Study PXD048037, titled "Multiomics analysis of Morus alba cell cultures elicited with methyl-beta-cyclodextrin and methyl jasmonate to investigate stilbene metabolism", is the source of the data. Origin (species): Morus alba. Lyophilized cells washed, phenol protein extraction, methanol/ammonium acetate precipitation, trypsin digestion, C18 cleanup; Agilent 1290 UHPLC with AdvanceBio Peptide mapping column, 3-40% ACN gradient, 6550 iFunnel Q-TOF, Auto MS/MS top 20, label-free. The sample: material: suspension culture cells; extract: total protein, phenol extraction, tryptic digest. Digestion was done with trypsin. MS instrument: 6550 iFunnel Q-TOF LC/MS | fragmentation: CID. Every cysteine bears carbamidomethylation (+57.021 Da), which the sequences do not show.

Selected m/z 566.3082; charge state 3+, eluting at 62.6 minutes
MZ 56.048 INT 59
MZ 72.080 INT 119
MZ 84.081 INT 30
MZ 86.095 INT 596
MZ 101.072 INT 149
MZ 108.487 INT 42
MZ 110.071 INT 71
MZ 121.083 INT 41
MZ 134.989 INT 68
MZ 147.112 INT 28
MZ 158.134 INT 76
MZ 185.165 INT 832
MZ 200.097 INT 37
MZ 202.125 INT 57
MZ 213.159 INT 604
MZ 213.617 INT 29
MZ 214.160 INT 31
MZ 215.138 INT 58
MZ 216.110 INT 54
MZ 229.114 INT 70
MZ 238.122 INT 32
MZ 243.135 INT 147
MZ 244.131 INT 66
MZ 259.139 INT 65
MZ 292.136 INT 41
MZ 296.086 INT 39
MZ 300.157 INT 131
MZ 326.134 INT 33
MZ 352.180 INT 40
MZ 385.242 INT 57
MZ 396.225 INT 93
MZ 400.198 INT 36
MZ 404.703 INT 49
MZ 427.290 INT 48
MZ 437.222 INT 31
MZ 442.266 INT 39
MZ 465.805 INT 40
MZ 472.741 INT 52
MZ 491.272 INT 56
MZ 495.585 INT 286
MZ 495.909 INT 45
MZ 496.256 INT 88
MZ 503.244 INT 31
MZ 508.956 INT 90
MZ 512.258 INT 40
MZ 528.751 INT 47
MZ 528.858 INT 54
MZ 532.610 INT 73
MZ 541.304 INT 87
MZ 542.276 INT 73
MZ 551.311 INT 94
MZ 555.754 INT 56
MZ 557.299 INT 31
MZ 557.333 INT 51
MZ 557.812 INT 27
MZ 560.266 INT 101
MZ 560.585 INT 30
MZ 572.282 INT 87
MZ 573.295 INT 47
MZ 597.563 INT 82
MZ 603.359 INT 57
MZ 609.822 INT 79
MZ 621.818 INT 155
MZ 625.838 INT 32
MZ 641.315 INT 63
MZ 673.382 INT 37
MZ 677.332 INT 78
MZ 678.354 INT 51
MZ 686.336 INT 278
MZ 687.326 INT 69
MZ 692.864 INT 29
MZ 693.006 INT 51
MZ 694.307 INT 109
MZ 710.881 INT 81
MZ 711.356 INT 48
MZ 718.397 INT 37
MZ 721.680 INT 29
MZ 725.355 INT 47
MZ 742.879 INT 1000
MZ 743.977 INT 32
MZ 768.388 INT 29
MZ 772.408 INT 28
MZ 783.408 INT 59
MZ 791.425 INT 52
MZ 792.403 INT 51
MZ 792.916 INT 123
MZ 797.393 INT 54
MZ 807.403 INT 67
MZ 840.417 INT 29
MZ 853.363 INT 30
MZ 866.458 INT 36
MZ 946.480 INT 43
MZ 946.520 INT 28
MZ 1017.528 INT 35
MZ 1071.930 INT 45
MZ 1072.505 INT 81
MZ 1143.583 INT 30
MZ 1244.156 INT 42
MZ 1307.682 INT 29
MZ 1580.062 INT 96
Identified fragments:
694.307  y6
807.403  y7
472.741  y8^2
1072.505  y9
572.282  y10^2
621.818  y11^2
686.336  y12^2
742.879  y13^2
495.585  y13^3
792.403  y14^2
213.159  b2
573.295  y5-CH4SO
677.332  y12-H2O^2
710.881  y13-CH4SO^2
783.408  y14-H2O^2
185.165  a2
215.138  internal-LE-CO
243.135  internal-LE
300.157  internal-EVA
72.080  immonium V
86.095  immonium L/I
101.072  immonium Q
110.071  immonium H
Putative peptide: LVLEVAQHLGESM(+15.99)VR - very high, 99%
Modified residues: oxidation on M13
Molecular formula: C73H125N21O23S
Calculated monoisotopic mass: 1695.8978 Da
Error: +2.9 ppm
Matched intensity: 57%
Bond coverage: 9 of 14
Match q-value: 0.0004
Source protein: ATP synthase subunit beta (L484_025862, W9R2H6)
Observed mass: 1695.903 Da
Order taken from the database: G10-R15